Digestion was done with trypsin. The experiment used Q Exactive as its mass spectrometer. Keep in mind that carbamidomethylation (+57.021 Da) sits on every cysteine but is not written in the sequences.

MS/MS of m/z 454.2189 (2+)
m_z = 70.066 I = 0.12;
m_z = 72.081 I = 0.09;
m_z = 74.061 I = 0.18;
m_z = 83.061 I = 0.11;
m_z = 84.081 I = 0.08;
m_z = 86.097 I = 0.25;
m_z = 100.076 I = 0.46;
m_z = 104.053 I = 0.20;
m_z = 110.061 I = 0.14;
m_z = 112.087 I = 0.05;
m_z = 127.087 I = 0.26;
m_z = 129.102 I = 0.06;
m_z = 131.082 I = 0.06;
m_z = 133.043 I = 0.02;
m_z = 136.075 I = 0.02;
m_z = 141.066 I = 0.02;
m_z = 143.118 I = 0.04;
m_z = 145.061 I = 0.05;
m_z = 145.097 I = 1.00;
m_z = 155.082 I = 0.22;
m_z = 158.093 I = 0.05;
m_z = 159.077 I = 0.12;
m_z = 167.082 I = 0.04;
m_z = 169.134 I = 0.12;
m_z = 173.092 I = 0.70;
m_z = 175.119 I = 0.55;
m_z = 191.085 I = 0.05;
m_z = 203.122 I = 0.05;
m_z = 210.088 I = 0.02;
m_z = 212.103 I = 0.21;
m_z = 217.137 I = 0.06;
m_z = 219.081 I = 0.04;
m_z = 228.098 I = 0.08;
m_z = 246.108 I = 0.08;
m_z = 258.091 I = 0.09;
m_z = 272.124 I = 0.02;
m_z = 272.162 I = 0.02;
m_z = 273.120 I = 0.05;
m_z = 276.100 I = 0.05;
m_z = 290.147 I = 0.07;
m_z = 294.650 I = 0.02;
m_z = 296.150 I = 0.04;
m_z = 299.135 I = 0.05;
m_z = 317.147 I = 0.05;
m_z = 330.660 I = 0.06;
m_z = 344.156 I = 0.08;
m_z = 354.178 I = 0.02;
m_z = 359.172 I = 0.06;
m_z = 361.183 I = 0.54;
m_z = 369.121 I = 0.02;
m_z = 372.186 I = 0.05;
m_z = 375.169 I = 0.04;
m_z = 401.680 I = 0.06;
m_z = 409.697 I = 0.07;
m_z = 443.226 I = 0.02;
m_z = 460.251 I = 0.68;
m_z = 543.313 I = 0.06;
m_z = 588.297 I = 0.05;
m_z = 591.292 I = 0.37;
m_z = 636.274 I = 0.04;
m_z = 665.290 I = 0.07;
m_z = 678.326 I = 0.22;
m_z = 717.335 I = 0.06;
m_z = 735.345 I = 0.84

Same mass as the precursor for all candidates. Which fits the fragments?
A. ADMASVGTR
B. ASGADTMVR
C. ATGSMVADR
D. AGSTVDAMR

Candidate C. b and y ion matches: 2 for A, 2 for B, 10 for C and 4 for D.

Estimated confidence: 99%
Fragment ions:
mz,ion
175.119,y1
290.147,y2
361.183,y3
460.251,y4
591.292,y5
296.150,y5^2
678.326,y6
735.345,y7
173.092,b2
317.147,b4
158.093,y1-NH3
273.120,y2-NH3
344.156,y3-NH3
443.226,y4-NH3
330.660,y6-H2O^2
717.335,y7-H2O
359.172,y7-H2O^2
409.697,y8-H2O^2
155.082,b2-H2O
212.103,b3-H2O
299.135,b4-H2O
145.097,a2
131.082,internal-TG-CO
141.066,internal-TG-H2O
145.061,internal-GS
159.077,internal-TG
191.085,internal-SM-CO
219.081,internal-SM
228.098,internal-TGS-H2O
246.108,internal-TGS
258.091,internal-GSM-H2O
276.100,internal-GSM
375.169,internal-GSMV
72.081,imm V
74.061,imm T
104.053,imm M
112.087,imm R-NH3